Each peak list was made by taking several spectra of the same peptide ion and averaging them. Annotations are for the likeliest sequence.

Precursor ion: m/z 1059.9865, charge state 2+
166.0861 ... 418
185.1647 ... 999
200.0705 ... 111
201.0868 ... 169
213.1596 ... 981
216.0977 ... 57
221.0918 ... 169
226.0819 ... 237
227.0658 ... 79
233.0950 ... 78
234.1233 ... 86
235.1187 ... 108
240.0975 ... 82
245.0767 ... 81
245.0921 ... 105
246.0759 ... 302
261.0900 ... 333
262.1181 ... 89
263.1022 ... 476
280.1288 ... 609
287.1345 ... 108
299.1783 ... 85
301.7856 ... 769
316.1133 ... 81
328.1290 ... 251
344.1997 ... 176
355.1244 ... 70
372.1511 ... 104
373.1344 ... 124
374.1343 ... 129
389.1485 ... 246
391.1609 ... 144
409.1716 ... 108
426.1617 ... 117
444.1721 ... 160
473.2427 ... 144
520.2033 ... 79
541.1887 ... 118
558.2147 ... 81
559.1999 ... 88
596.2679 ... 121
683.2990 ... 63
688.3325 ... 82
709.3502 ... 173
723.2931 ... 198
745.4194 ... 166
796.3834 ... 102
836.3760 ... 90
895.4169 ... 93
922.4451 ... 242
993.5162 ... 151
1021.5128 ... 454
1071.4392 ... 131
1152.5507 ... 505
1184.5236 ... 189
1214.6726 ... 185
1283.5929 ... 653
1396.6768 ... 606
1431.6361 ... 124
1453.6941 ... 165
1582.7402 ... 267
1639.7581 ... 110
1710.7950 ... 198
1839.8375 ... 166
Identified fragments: {"185.16": "a2+", "213.16": "b2+", "1283.59": "b11+", "280.13": "y2+", "1396.68": "b12+", "1152.55": "b10+", "263.10": "y2-NH3+", "1021.51": "b9+", "166.09": "y1+", "261.09": "int. ME", "1582.74": "b14+", "389.15": "int. MEQ", "922.45": "b8+", "1710.80": "b16+", "723.29": "y7+", "344.20": "b3+", "709.35": "int. PHVMMI", "201.09": "int. AE", "1839.84": "b17+", "1453.69": "b13+", "993.52": "a9+", "473.24": "b4+", "391.16": "y3-H2O+", "1431.64": "y13+", "596.27": "int. PHVMM", "1639.76": "b15+", "235.12": "int. PH", "409.17": "y3+", "372.15": "int. GAEN", "836.38": "y8+", "262.12": "y2-H2O+", "688.33": "b6+", "520.20": "y5-NH3+", "233.10": "int. ME-CO", "216.10": "int. QS"}
Proposed sequence: LVMEQSPHVMMIGEGAENF
Estimated confidence: 99%
Theoretical neutral mass: 2117.9584 Da
Bond coverage: 15 of 18
From protein: Isoaspartyl peptidase (iaaA, P37595)
Residues: 112-130

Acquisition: Organism: Escherichia coli. Fragmentation used: HCD.